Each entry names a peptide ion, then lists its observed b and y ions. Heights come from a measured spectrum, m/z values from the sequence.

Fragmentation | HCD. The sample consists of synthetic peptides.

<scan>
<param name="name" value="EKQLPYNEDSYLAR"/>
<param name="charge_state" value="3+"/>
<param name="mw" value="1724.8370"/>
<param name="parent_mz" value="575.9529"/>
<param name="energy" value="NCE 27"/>
<MZ>175.119 180.124 246.156 258.145 261.655 298.674 305.171 359.240 362.685 380.205 386.203 437.227 484.228 499.287 501.748 522.303 559.262 565.759 596.340 609.336 614.286 670.828 724.362 734.857 759.404 798.904 853.405 873.446 967.448 1130.511 1204.548 1227.564</MZ>
<relInt>13.0 1.0 29.0 13.0 5.0 3.0 3.0 54.0 2.0 1.0 14.0 2.0 6.0 42.0 3.0 48.0 2.0 3.0 6.0 85.0 100.0 6.0 86.0 4.0 7.0 3.0 39.0 4.0 35.0 7.0 1.0 1.0</relInt>
<ion>"y1" "y3 2+" "y2" "b2" "y4 2+" "b5 2+" "y5 2+" "y3" "y6 2+" "b6 2+" "b3" "b7 2+" "y8 2+" "b4" "b8 2+" "y4" "b9 2+" "y9 2+" "b5" "y5" "y10 2+" "y11 2+" "y6" "y12 2+" "b6" "y13 2+" "y7" "b7" "y8" "y9" "b10" "y10"</ion>
</scan>

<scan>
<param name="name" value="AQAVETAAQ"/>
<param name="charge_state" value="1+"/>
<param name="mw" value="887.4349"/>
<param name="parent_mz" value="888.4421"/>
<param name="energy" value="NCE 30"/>
<MZ>147.076 200.103 218.114 271.140 289.151 370.208 390.198 499.251 519.241 600.299 671.336 742.373</MZ>
<relInt>27.0 53.0 29.0 100.0 8.0 31.0 14.0 16.0 11.0 22.0 26.0 24.0</relInt>
<ion>"y1" "b2" "y2" "b3" "y3" "b4" "y4" "b5" "y5" "b6" "b7" "b8"</ion>
</scan>

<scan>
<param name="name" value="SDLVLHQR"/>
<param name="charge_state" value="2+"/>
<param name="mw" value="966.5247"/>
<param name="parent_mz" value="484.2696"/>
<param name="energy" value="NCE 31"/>
<MZ>175.119 203.066 277.164 303.178 316.150 326.698 383.240 397.214 415.219 440.236 440.754 528.303 553.320 652.389 665.362 765.473 880.500</MZ>
<relInt>11.0 16.0 9.0 16.0 54.0 13.0 20.0 1.0 13.0 51.0 7.0 1.0 100.0 51.0 3.0 15.0 2.0</relInt>
<ion>"y1" "b2" "y4 2+" "y2" "b3" "y5 2+" "y6 2+" "b7 2+" "b4" "y3" "y7 2+" "b5" "y4" "y5" "b6" "y6" "y7"</ion>
</scan>

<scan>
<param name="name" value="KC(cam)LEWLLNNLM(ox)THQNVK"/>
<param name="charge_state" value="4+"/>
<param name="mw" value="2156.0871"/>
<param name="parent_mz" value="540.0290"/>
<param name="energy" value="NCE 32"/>
<MZ>147.113 246.181 289.133 359.173 360.224 402.217 437.216 488.283 493.758 531.260 550.779 607.801 625.342 664.343 717.339 720.885 726.389 830.423 873.425 986.509 1100.552</MZ>
<relInt>20.0 7.0 4.0 11.0 10.0 11.0 8.0 14.0 18.0 31.0 30.0 79.0 20.0 76.0 100.0 9.0 24.0 65.0 22.0 10.0 5.0</relInt>
<ion>"y1" "y2" "b2" "b5 2+" "y3" "b3" "y7 2+" "y4" "y8 2+" "b4" "y9 2+" "y10 2+" "y5" "y11 2+" "b5" "y12 2+" "y6" "b6" "y7" "y8" "y9"</ion>
</scan>

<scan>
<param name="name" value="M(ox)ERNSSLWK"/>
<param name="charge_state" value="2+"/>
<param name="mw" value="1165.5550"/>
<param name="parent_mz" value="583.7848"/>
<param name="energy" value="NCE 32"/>
<MZ>147.113 317.634 333.192 361.150 433.186 445.746 446.276 510.267 510.732 533.308 547.229 620.340 634.261 721.293 734.383 834.377 890.484 1020.457</MZ>
<relInt>56.0 2.0 53.0 5.0 1.0 4.0 4.0 2.0 5.0 2.0 1.0 2.0 2.0 25.0 3.0 100.0 1.0 32.0</relInt>
<ion>"y1" "b5 2+" "y2" "b6 2+" "b3" "y7 2+" "y3" "y8 2+" "b8 2+" "y4" "b4" "y5" "b5" "b6" "y6" "b7" "y7" "b8"</ion>
</scan>

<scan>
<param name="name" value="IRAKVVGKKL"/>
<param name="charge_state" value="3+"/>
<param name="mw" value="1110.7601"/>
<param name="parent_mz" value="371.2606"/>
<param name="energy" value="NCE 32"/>
<MZ>132.102 235.166 260.197 270.192 272.694 284.700 334.234 341.230 388.292 426.793 445.313 469.325 490.840 499.845 544.382 568.393 643.450 667.461 724.483 852.578</MZ>
<relInt>10.0 4.0 48.0 17.0 6.0 34.0 5.0 8.0 7.0 16.0 34.0 100.0 3.0 29.0 23.0 28.0 2.0 10.0 11.0 13.0</relInt>
<ion>"y1" "b4 2+" "y2" "b2" "y5 2+" "b5 2+" "b6 2+" "b3" "y3" "b8 2+" "y4" "b4" "b9 2+" "y9 2+" "y5" "b5" "y6" "b6" "b7" "b8"</ion>
</scan>

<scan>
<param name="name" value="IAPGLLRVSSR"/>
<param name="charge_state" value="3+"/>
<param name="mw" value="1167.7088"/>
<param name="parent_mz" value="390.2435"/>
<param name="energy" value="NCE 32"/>
<MZ>175.119 185.128 262.151 349.183 359.222 415.764 444.275 448.251 492.801 528.320</MZ>
<relInt>10.0 9.0 1.0 3.0 4.0 8.0 70.0 6.0 100.0 22.0</relInt>
<ion>"y1" "b2" "y2" "y3" "y6 2+" "y7 2+" "y8 2+" "y4" "y9 2+" "y10 2+"</ion>
</scan>